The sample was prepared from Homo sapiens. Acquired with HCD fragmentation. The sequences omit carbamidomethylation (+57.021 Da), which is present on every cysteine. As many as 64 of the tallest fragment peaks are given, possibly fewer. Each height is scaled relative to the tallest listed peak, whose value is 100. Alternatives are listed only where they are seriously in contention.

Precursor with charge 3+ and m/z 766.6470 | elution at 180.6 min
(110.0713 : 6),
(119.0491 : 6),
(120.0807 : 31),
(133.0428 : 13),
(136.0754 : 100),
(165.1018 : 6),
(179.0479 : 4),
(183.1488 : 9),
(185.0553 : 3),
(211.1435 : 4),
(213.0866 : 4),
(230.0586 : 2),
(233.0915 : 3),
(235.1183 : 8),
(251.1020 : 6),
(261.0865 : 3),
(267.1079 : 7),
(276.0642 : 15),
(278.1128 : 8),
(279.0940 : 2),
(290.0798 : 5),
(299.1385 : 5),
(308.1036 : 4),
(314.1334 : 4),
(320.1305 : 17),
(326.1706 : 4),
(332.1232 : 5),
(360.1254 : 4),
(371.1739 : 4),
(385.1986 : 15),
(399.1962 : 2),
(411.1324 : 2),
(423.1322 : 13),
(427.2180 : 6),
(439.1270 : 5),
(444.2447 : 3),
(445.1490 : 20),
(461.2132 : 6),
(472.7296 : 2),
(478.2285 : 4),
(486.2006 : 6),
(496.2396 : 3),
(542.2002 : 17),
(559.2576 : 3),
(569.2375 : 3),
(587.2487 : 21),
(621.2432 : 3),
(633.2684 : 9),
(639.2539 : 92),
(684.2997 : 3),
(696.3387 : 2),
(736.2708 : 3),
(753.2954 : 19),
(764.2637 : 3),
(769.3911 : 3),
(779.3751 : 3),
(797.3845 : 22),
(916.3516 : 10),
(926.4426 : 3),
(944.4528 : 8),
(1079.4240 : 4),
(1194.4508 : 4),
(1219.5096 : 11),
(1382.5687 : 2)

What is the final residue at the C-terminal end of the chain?
Cysteine, C.

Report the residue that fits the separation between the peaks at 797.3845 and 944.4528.
They sit 147.0683 apart, and that matches phenylalanine (F) (residue mass 147.0684).

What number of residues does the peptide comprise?
Peptide length = 18 residues.

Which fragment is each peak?
179.0479: y1+ +C
445.1490: y3+ +HE
542.2002: y4+ +P
639.2539: y5+ +P
320.1305: y5++
753.2954: y6+ +N
916.3516: y7+ +Y
1079.4240: y8+ +Y
1194.4508: y9+ +D
314.1334: b3+ +TPD
427.2180: b4+ +L
587.2487: b5+ +C
684.2997: b6+ +P
797.3845: b7+ +I
944.4528: b8+ +F
1219.5096: b10+ +CD
1382.5687: b11+ +Y
290.0798: y2-H2O+
621.2432: y5-H2O+
736.2708: y6-NH3+
569.2375: b5-H2O+
779.3751: b7-H2O+
926.4426: b8-H2O+
769.3911: a7+
183.1488: internal PI-CO
211.1435: internal PI
213.0866: internal PD
235.1183: internal PH
267.1079: internal HE
276.0642: internal CD
278.1128: internal YN
308.1036: internal FC
326.1706: internal PDL
371.1739: internal LCP
423.1322: internal FCD
439.1270: internal CDY
461.2132: internal PPHE
486.2006: internal PDLC
633.2684: internal PIFCD
696.3387: internal PDLCPI
110.0713: immonium H
120.0807: immonium F
133.0428: immonium C(cam)
136.0754: immonium Y

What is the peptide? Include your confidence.
TPDLCPIFCDYYNPPHEC [0.99]